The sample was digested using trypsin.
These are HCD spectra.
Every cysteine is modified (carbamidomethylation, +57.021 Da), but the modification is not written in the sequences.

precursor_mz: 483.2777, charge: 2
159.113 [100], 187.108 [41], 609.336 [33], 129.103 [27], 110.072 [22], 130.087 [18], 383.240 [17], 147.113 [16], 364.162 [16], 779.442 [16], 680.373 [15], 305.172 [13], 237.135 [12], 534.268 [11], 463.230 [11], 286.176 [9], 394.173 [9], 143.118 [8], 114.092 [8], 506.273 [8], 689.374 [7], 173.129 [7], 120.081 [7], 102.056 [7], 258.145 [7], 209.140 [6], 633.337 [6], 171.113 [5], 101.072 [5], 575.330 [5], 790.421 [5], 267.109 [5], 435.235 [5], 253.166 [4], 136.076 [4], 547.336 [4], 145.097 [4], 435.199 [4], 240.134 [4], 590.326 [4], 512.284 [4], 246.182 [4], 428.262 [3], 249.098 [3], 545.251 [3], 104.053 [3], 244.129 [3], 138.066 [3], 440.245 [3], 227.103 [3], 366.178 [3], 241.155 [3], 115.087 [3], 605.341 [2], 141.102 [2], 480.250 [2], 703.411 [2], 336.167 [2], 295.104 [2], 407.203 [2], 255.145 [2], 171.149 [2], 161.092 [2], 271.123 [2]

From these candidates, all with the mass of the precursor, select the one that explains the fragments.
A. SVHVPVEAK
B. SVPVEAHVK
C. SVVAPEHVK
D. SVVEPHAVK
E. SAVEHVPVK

C, sequence SVVAPEHVK.

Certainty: 0.90
Peak annotations: imm(E) at 102.056, imm(H) at 110.072, y1-H2O at 129.103, y1-NH3 at 130.087, internal-VA-CO at 143.118, y1 at 147.113, a2 at 159.113, internal-VA at 171.113, b2 at 187.108, internal-HV-CO at 209.140, internal-PE at 227.103, internal-HV at 237.135, y2 at 246.182, internal-EH-H2O at 249.098, internal-EH at 267.109, b3 at 286.176, y5^2+ at 305.172, internal-PEH at 364.162, internal-EHV at 366.178, y3 at 383.240, internal-APEH at 435.199, internal-PEHV at 463.230, y4 at 512.284, y5 at 609.336, y6 at 680.373, y7 at 779.442